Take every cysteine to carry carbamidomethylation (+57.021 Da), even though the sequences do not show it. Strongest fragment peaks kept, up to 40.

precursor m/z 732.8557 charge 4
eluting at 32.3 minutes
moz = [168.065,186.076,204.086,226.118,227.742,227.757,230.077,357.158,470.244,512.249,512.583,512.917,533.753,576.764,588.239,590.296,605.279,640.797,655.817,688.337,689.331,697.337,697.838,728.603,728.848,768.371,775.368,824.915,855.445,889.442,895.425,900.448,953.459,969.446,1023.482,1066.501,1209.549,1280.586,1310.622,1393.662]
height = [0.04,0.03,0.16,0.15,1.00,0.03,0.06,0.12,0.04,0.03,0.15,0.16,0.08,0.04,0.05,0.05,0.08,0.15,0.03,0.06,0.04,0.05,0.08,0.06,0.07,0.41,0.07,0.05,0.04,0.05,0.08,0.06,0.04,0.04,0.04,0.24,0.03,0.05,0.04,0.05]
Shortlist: {"DNSDRPPLQEGALPQMLPGHSGPSGTNR": "confident, 99%"}
Modified residues: none
Molecular formula: C121H194N40O43S
Monoisotopic mass: 2927.3944 Da
Error: -0.2 ppm
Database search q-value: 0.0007
Annotation: y(7) 688.337 | y(8) +S 775.368 | y(10) +GH 969.446 | y(11) +P 1066.501 | y(11) 2+ 533.753 | y(12) 2+ +L 590.296 | y(13) +M 1310.622 | y(13) 2+ 655.817 | y(15) 2+ +PQ 768.371 | y(15) 3+ 512.583 | y(16) 2+ +L 824.915 | y(19) 2+ +EGA 953.459 | y(26) 3+ 900.448 | b(2) +DN 230.077 | b(5) +SDR 588.239 | b(8) +PPL 895.425 | b(9) +Q 1023.482 | b(9) 2+ 512.249 | b(10) 2+ +E 576.764 | b(11) +G 1209.549 | b(11) 2+ 605.279 | b(12) +A 1280.586 | b(12) 2+ 640.797 | b(13) +L 1393.662 | b(13) 2+ 697.337 | p-NH3 4+ 728.603 | internal PQ 226.118 | internal PQM 357.158 | internal LPQM 470.244 | y(15) 3+ 13C 512.917 | b(13) 2+ 13C 697.838 | p-NH3 4+ 13C 728.848

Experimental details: Proteolysis was carried out with trypsin. Fragmentation was carried out by HCD.